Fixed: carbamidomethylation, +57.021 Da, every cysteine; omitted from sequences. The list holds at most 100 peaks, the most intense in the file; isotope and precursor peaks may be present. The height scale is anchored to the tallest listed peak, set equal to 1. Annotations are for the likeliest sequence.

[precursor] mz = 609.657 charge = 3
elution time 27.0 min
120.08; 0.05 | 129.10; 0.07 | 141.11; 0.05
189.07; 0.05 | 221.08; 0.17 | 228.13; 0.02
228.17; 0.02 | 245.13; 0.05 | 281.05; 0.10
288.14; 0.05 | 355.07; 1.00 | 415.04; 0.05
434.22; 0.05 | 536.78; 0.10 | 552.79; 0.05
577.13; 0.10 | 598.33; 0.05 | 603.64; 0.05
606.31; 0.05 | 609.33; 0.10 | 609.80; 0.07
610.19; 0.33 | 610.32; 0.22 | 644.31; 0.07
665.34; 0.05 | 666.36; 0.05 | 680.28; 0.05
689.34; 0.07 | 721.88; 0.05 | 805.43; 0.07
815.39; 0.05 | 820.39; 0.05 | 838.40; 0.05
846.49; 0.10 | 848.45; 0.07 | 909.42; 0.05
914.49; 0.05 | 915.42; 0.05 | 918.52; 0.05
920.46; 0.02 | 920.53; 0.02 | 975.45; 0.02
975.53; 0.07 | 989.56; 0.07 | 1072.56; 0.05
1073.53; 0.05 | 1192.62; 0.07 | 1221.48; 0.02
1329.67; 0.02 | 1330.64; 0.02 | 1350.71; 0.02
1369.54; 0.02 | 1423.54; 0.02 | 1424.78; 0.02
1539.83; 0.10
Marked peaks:
  434.22 y4
  606.31 y6 +AT
  838.40 y8 +MT
  909.42 y9 +A
  1192.62 y12 +AVL
  1329.67 y13 +H
  665.34 y13 2+
  721.88 y14 2+ +I
  1539.83 y15 +P
  848.45 y17 2+ +GV
  189.07 b2 +MG
  288.14 b3 +V
  805.43 b8
  918.52 b9 +L
  989.56 b10 +A
  129.10 y1-H2O
  689.34 y7-H2O
  820.39 y8-H2O
  552.79 y11-NH3 2+
  1424.78 y14-H2O
  603.64 p-H2O 3+
Candidate: MGVPIHAVLAMTATATDK 50%; else MGVPIHAVIAMTATATDK 50%
These differ only by I and L, which have the same mass.
Neutral mass: 1825.949 Da

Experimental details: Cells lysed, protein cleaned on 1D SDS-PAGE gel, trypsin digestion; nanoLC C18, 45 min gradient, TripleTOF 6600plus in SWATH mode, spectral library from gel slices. The sample: organism: Schwanniomyces etchellsii; strain: CECT 11406; material: yeast cells. Proteolytic enzyme: trypsin. Instrument | TripleTOF 6600+.